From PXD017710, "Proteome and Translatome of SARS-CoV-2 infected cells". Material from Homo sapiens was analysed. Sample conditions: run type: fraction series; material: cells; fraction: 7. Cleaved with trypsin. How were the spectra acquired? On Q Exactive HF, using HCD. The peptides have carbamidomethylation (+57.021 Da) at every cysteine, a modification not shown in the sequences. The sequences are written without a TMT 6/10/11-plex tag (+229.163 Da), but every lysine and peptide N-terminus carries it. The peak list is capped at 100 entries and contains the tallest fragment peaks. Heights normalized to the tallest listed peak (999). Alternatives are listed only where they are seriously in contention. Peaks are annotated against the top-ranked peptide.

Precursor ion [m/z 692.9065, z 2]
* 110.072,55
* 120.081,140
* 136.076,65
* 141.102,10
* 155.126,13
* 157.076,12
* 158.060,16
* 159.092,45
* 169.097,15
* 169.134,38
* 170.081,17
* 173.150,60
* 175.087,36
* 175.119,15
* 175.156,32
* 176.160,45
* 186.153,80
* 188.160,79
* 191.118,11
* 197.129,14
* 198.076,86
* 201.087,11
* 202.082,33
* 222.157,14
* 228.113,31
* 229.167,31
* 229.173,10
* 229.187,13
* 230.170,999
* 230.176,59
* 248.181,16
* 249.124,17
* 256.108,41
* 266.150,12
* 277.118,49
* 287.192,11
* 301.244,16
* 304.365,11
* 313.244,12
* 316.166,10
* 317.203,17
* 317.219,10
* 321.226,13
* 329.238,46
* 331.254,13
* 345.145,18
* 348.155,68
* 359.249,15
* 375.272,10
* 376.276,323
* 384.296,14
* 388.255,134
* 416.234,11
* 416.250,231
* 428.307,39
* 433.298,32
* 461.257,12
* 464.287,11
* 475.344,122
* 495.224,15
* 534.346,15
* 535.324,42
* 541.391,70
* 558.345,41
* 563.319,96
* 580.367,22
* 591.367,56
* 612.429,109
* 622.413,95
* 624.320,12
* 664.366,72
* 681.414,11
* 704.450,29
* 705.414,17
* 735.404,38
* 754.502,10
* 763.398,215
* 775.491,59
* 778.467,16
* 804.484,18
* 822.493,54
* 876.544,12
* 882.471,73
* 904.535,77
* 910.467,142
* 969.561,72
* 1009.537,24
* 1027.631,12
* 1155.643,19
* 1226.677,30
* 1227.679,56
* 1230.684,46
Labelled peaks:
mz,ion
376.276,y1+
475.344,y2+
622.413,y3+
822.493,y5+
969.561,y6+
416.250,b1+
563.319,b2+
763.398,b4+
910.467,b5+
1009.537,b6+
359.249,y1-NH3+
804.484,y5-H2O+
388.255,a1+
535.324,a2+
664.366,a3+
735.404,a4+
882.471,a5+
348.155,FEA internal
495.224,FEAF internal
120.081,imm(F)
159.092,imm(W)
230.170,intact tag
Ranked matches:
1. WFEAFVK (0.95)
Modified residues: only the fixed ones
Intensity explained: 60%
Measured neutral mass: 1383.798 Da